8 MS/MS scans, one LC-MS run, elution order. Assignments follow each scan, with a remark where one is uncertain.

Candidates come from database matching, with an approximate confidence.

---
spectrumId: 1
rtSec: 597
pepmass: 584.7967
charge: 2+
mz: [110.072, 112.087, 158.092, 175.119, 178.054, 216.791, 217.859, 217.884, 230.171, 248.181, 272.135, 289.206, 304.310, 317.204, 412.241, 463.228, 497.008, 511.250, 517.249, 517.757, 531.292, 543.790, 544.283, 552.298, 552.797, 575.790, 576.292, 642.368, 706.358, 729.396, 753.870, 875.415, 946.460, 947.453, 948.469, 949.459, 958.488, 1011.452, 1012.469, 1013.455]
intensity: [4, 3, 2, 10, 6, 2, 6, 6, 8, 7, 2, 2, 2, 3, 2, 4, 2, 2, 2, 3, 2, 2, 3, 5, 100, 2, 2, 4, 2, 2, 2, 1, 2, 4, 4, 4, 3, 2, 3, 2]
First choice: (tmt)-SM(ox)LESSNR [good, 90%]
Theoretical neutral mass: 1167.5757 Da | Mass error: +2.7 ppm | Backbone bonds with an ion: 3 of 7 | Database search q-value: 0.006 | Precursor neutral mass: 1167.579 Da | Order taken from the database: M2-E4, S5-N7
Peak assignments:
175.12	y1
463.23	y4
317.20	b1
706.36	b4
158.09	y1-NH3
272.14	y2-NH3
642.37	b4-CH4SO
729.40	b5-CH4SO
289.21	a1
552.80	precursor-CH4SO^2
575.79	precursor-H2O^2
576.29	precursor-NH3^2
112.09	imm(R-NH3)
230.17	whole tag

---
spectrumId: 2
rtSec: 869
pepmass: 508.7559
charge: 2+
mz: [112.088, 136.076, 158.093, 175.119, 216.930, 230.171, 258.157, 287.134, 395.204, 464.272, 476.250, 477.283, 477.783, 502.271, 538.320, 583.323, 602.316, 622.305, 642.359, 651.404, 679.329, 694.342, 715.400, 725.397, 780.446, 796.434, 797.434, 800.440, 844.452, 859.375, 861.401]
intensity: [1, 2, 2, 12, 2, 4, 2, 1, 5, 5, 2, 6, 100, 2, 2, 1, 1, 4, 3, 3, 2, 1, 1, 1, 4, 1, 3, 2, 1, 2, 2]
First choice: (tmt)-GGYDGYR [good, 90%]
Theoretical neutral mass: 1015.4926 Da | Mass error: +4.6 ppm | Backbone bonds with an ion: 3 of 6 | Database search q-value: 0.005 | Precursor neutral mass: 1015.497 Da | Order taken from the database: G1-D4
Peak assignments:
175.12	y1
395.20	y3
622.31	b4
679.33	b5
158.09	y1-NH3
112.09	imm(R-NH3)
136.08	imm(Y)
230.17	whole tag

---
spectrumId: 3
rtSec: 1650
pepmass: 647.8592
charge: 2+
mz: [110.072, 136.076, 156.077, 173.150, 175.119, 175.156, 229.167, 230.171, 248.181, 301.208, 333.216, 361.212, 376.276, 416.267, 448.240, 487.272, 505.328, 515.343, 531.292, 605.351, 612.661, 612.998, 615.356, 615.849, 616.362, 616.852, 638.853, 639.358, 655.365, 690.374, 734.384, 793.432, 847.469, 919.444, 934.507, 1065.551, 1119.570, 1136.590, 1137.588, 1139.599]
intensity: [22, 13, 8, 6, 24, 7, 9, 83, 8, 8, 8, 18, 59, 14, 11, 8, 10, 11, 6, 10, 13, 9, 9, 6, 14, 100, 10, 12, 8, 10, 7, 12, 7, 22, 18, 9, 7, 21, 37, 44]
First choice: (tmt)-MSLENDK(tmt) [firm, 99%]
Theoretical neutral mass: 1293.7004 Da | Mass error: +2.6 ppm | Backbone bonds with an ion: 5 of 6 | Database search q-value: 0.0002 | Precursor neutral mass: 1293.704 Da | Order taken from the database: N5-D6
Peak assignments:
376.28	y1
605.35	y3
734.38	y4
847.47	y5
934.51	y6
361.21	b1
448.24	b2
690.37	b4
919.44	b6
333.22	a1
638.85	precursor-H2O^2
230.17	whole tag
639.36	precursor-H2O^2 13C

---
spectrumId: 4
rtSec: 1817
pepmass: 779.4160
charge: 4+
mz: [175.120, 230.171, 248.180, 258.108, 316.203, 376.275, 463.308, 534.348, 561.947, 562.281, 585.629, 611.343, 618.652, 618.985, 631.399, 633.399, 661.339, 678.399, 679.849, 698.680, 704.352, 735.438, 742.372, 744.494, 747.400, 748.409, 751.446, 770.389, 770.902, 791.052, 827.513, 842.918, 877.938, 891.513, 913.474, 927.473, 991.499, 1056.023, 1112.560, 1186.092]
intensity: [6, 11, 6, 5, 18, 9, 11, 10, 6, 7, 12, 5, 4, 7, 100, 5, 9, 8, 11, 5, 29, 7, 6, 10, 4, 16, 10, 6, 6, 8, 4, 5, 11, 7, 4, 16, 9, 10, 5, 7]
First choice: (tmt)-GRPAPGFHHGDGPGNAVQEIM(ox)IPASK(tmt) [good, 90%]
Theoretical neutral mass: 3113.6235 Da | Mass error: +3.7 ppm | Backbone bonds with an ion: 12 of 25 | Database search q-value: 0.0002 | Precursor neutral mass: 3113.635 Da | Order taken from the database: G1-D11, G12-N15
Peak assignments:
376.28	y1
463.31	y2
534.35	y3
631.40	y4
316.20	y4^2
744.49	y5
891.51	y6
679.85	b11^2
561.95	b15^3
877.94	b16^2
585.63	b16^3
927.47	b17^2
618.65	b17^3
991.50	b18^2
661.34	b18^3
1056.02	b19^2
704.35	b19^3
1112.56	b20^2
1186.09	b21^2
791.05	b21^3
258.11	internal QE
230.17	whole tag
562.28	b15^3 13C
618.99	b17^3 13C

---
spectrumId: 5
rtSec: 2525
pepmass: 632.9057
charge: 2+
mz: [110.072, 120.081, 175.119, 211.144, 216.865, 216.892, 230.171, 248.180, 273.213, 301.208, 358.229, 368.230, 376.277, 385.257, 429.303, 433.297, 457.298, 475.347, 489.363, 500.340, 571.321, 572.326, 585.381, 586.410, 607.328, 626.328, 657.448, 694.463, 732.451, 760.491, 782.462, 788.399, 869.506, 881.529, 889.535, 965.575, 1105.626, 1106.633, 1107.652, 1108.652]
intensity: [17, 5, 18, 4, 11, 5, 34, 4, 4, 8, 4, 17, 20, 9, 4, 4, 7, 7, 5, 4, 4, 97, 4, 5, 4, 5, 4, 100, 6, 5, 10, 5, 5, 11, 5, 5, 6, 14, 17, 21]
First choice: (tmt)-FSQALLK(tmt) [tentative, 60%]
Precursor neutral mass: 1263.797 Da
Peak assignments:
376.28	y1
489.36	y2
889.54	b6
120.08	imm(F)
230.17	whole tag
Probable second peptide in the scan: (tmt)-ELLFHHEWVVK(tmt) (3+, m/z 632.37): y2 475.35, b3 585.38, b4 732.45, y4 760.49, b5 869.51

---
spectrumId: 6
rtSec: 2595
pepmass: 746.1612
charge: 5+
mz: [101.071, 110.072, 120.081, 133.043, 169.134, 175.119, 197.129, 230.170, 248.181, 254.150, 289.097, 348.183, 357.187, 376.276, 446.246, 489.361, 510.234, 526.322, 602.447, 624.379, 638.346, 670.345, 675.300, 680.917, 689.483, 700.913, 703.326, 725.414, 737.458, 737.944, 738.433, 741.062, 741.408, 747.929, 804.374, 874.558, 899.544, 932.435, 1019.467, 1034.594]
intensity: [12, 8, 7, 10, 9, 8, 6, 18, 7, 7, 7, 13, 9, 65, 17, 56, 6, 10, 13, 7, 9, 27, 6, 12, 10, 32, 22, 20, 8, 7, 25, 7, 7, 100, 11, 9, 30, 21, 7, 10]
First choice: (tmt)-ESPC(cam)TQSQDSC(cam)SLQASDSEPVGLC(cam)QGSLIK(tmt) [good, 90%]
Theoretical neutral mass: 3725.7588 Da | Mass error: +2.9 ppm | Backbone bonds with an ion: 12 of 29 | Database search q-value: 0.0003 | Precursor neutral mass: 3725.770 Da | Order taken from the database: E1-S2, P3-C4, Q8-E19, P20-L23, Q25-G26
Peak assignments:
376.28	y1
489.36	y2
602.45	y3
689.48	y4
874.56	y6
1034.59	y7
700.91	y11^2
446.25	b2
703.33	b4
804.37	b5
932.44	b6
1019.47	b7
169.13	internal PV-CO
197.13	internal PV
254.15	internal PVG
289.10	internal C(cam)Q
101.07	imm(Q)
133.04	imm(C(cam))
230.17	whole tag

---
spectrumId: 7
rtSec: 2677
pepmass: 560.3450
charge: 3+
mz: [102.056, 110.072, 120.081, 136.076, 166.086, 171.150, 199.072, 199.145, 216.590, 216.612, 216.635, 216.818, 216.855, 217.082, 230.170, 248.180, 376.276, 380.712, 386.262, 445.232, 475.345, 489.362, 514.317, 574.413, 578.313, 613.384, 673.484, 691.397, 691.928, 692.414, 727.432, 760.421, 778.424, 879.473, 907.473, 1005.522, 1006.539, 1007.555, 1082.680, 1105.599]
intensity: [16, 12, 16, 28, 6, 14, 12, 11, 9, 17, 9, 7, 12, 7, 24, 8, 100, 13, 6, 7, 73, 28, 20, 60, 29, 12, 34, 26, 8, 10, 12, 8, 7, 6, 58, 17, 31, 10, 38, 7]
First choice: (tmt)-YGQISEVVVVK(tmt) [firm, 99%]
Theoretical neutral mass: 1678.0071 Da | Mass error: +3.6 ppm | Backbone bonds with an ion: 8 of 10 | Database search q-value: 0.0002 | Precursor neutral mass: 1678.013 Da | Order taken from the database: Y1-Q3
Peak assignments:
376.28	y1
475.35	y2
574.41	y3
673.48	y4
578.31	b3
691.40	b4
778.42	b5
907.47	b6
1006.54	b7
1105.60	b8
760.42	b5-H2O
879.47	a6
171.15	internal VV-CO
199.07	internal SE-H2O
199.15	internal VV
217.08	internal SE
102.06	imm(E)
136.08	imm(Y)
230.17	whole tag

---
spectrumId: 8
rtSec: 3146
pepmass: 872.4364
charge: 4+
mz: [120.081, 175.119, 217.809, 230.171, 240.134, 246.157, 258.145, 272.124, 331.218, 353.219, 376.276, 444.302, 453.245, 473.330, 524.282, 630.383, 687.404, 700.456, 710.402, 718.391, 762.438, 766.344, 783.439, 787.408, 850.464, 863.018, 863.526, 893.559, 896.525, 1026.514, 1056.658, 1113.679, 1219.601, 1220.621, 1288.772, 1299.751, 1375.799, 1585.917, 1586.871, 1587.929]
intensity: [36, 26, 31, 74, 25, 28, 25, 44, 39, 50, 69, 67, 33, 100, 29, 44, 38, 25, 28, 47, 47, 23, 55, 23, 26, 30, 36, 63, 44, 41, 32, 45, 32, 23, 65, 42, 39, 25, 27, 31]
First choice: (tmt)-GSLFQVASLQDC(cam)FLQQSEPLAATGTGDFNR [tentative, 60%]
Precursor neutral mass: 3485.716 Da
Peak assignments:
175.12	y1
766.34	y7
1219.60	y12
762.44	b5
120.08	imm(F)
230.17	whole tag
Probable second peptide in the scan: (tmt)-TIWGPLELVEK(tmt) (2+, m/z 872.03): y1 376.28, b2 444.30, b3 630.38, b4 687.40, y8 1113.68, y9 1299.75

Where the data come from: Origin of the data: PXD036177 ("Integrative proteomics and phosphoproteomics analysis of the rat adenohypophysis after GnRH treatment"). The sample was taken from Rattus norvegicus. The sample: material: adenohypophysis; multiplexed conditions: negative control and GnRH (gonadorelin) treated. enzyme=trypsin. The spectra come from Q Exactive HF, and fragmentation was by HCD.